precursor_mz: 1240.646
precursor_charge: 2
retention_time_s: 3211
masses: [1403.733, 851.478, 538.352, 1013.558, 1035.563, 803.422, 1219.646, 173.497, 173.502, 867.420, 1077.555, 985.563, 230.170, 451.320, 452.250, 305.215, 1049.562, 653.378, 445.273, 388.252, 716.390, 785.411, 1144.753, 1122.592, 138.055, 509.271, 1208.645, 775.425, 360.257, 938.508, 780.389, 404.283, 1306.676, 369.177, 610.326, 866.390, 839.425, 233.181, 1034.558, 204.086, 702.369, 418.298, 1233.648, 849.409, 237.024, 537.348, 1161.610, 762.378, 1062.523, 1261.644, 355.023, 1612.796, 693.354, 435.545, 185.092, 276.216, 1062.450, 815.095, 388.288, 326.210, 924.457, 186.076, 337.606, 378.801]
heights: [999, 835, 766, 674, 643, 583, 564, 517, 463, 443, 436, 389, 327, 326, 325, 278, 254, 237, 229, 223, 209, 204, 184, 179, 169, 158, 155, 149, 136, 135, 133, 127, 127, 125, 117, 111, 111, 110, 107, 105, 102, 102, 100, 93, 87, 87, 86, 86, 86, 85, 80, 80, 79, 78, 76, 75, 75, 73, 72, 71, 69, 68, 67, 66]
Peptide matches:
  (+304.21)-M(+15.99)GPSSSPIPSPSPSPTDSK(+304.21) [0.99]
Mods: a TMTpro tag on the N-terminus, oxidation on M1 and a TMTpro tag on K19 | Elemental formula: C94[13C]14H176N22[15N]4O37S | Share of listed intensity explained: 68% | Cleavages seen: 15 of 18 | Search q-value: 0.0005 | Protein match: Protein kinase C gamma type (Prkcg, P63319) | Protein positions: 317-335 | Organism: Rattus norvegicus | Observed mass: 2479.277 Da
Peaks accounted for: internal PS (185.092), cleaved tag (305.215), internal PSPS (369.177), b2-CH4SO (445.273), y1 (451.320), b1 (452.250), b2 (509.271), y2 (538.352), y9²⁺ (610.326), y3 (653.378), b4 (693.354), y11²⁺ (702.369), b5-CH4SO (716.390), b5-H2O (762.378), b5 (780.389), b6-CH4SO (803.422), a6 (839.425), b6-H2O (849.409), y5 (851.478), b6 (867.420), y6 (938.508), b8-CH4SO (1013.558), y7 (1035.563), a8 (1049.562), b8 (1077.555), y8 (1122.592), prec-CH4SO²⁺ (1208.645), y9 (1219.646), a10 (1233.648), b10 (1261.644), y10 (1306.676), y11 (1403.733)

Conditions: Organism(s): Rattus norvegicus. Recorded for this sample: material: whole brain. The protein sample was treated with trypsin for digestion. Spectra were recorded on Orbitrap Fusion using HCD fragmentation.